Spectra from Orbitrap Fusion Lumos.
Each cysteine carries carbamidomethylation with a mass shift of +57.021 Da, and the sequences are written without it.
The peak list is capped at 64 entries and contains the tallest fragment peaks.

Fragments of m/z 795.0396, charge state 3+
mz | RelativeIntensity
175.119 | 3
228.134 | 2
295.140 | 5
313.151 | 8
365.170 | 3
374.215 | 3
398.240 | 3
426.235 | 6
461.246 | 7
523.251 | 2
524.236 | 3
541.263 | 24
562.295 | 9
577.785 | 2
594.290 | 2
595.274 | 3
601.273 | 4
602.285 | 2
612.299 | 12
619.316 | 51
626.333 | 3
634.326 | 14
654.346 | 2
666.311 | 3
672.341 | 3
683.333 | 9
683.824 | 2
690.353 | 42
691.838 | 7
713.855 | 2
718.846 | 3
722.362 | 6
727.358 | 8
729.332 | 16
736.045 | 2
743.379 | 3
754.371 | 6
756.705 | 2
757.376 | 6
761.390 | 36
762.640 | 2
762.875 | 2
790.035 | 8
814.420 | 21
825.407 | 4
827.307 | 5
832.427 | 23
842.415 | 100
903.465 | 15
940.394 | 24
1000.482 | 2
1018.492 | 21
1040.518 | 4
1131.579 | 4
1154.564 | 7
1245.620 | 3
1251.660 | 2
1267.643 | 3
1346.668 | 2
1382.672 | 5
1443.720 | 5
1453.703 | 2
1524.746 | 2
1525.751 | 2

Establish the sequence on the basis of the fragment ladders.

The precursor ion (m/z 795.0396, charge 3+) has a neutral mass of 2382.097 Da.

y series, reading in from the C-terminus, initial value water plus a proton (19.018):
y1 175.119: +156.101 = R
y3 374.215: +199.096 = perhaps A + Q (order unknown)
y4 461.246: +87.031 = S
y5 562.295: +101.049 = T
y6 619.316: +57.021 = G
y7 690.353: +71.037 = A
y8 761.390: +71.037 = A
y9 832.427: +71.037 = A
y10 903.465: +71.038 = A
y11 1018.492: +115.027 = D
y12 1131.579: +113.087 = L/I
y13 1245.620: +114.041 = N
y14 1346.668: +101.048 = T
y15 1443.720: +97.052 = P
Subtracting the last y ion from MH+: 939.38 = an unresolved gap

With a proton (1.007) as the starting point, the b ladder from the N-terminus reads:
b(n) 827.307: +826.300 = an unresolved gap
b(n) 940.394: +113.087 = L/I

What the steps support is [826.300 Da]LPTNLDAAAAGTS[199.096 Da]R; they leave the rest open. Read L as L or I.

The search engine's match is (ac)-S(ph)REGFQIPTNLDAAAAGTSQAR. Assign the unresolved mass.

826.300: (ac)-S(ph)REGFQ, 826.301 by calculation
199.096: QA, 199.096 by calculation
Whole peptide: calculated 2382.097 Da, measured 2382.097.

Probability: 99%
Identified fragments: y1 at 175.119, int NL at 228.134, int PTN-H2O at 295.140, int PTN at 313.151, b6-H3PO4++ at 365.170, y3 at 374.215, int IPTN at 426.235, y4 at 461.246, int PTNLD at 541.263, y5 at 562.295, b10-H3PO4++ at 577.785, b5-H3PO4 at 601.273, y6-NH3 at 602.285, int PTNLDA at 612.299, y6 at 619.316, b11-H3PO4++ at 634.326, y7-H2O at 672.341, y7 at 690.353, b12-H3PO4++ at 691.838, y15-NH3++ at 713.855, y15++ at 722.362, b13-H3PO4++ at 727.358, b6-H3PO4 at 729.332, y8-H2O at 743.379, y8 at 761.390, b14-H3PO4++ at 762.875, y9-H2O at 814.420, b6 at 827.307, y9 at 832.427, b7-H3PO4 at 842.415, y10 at 903.465, b7 at 940.394, y11-H2O at 1000.482, y11 at 1018.492, b9-H3PO4 at 1040.518, y12 at 1131.579, b10-H3PO4 at 1154.564, y13 at 1245.620, b11-H3PO4 at 1267.643, y14 at 1346.668, b12-H3PO4 at 1382.672, y15 at 1443.720, b13-H3PO4 at 1453.703, b14-H3PO4 at 1524.746, b14-H3PO4 isotope at 1525.751